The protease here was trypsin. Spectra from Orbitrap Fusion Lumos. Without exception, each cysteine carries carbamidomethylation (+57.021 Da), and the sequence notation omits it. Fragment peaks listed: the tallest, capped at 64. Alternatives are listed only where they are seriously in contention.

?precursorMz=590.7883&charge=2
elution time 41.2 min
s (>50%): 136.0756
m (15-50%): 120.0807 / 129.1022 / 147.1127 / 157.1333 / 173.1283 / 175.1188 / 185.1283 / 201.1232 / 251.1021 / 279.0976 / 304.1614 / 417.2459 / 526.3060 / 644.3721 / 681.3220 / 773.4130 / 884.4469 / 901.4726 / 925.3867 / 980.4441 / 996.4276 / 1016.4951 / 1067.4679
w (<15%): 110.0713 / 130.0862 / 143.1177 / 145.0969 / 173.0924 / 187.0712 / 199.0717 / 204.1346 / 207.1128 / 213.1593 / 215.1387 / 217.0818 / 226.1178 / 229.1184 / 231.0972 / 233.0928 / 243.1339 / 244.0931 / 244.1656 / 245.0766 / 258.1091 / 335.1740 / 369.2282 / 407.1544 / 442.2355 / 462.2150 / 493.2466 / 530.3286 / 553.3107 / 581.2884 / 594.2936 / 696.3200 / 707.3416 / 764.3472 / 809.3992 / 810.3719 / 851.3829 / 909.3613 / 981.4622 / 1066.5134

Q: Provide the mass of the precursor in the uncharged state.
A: 1179.562 Da = 2 × (m/z − 1.00728).

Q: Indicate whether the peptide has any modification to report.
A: No, none.

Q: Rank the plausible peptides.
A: LAADESTGTMGK
Confidence: 99%

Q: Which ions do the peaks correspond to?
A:
| m/z | ion |
|---|---|
| 147.11 | y1 |
| 204.13 | y2 |
| 335.17 | y3 |
| 493.25 | y5 |
| 594.29 | y6 |
| 681.32 | y7 |
| 810.37 | y8 |
| 925.39 | y9 |
| 996.43 | y10 |
| 1067.47 | y11 |
| 185.13 | b2 |
| 129.10 | y1-H2O |
| 130.09 | y1-NH3 |
| 157.13 | a2 |
| 258.11 | internal AAD |

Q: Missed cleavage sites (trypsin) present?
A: No.

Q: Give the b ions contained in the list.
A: b2.